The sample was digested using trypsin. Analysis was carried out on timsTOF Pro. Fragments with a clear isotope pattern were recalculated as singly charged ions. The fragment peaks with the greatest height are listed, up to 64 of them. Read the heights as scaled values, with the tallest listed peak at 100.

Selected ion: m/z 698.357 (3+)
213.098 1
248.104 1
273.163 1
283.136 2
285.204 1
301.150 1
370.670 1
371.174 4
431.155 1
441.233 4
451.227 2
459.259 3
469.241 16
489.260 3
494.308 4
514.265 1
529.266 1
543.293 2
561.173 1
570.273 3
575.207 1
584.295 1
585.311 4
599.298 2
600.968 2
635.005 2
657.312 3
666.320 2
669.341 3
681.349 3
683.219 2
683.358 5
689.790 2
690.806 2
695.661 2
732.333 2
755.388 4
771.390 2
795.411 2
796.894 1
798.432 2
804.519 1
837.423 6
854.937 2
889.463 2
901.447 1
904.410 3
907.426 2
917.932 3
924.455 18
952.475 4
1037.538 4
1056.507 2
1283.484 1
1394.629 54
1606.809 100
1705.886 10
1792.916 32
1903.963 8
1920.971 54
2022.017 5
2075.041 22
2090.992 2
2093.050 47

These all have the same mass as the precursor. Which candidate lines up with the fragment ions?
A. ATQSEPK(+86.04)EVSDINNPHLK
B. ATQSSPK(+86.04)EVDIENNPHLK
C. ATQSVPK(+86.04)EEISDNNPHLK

C, which is ATQSVPK(+86.04)EEISDNNPHLK. In terms of matched b and y ions, the counts are 8 for A, 6 for B and 15 for C.

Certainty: 90%
Fragment annotation:
283.136,b3-H2O
301.150,b3
431.155,internal SDNN
441.233,internal PK(+86.04)E
469.241,b5-H2O
494.308,y4
570.273,internal PK(+86.04)EE
584.295,b6
585.311,b10^2
683.358,internal PK(+86.04)EEI
755.388,y12^2
798.432,b7
837.423,y7
907.426,y8-NH3
924.455,y8
952.475,y16-NH3^2
1037.538,y9
1056.507,b9
1606.809,y13
1705.886,y14
1792.916,y15
1903.963,y16-NH3
1920.971,y16
2022.017,y17
2093.050,precursor